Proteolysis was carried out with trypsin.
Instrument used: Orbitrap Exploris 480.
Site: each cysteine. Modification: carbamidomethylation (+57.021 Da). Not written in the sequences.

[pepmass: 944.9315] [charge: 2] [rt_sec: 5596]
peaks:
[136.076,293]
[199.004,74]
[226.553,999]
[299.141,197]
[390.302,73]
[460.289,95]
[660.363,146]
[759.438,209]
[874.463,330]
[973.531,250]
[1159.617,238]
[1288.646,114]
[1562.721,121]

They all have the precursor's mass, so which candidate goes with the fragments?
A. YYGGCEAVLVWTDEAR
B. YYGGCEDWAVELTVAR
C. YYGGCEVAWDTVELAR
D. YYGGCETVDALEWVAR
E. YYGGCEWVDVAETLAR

Option E: YYGGCEWVDVAETLAR.

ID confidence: 0.99
Ions assigned:
460.289  y4
660.363  y6 +AE
759.438  y7 +V
874.463  y8 +D
973.531  y9 +V
1159.617  y10 +W
1288.646  y11 +E
1562.721  y14 +GGC
299.141  a2
136.076  immonium Y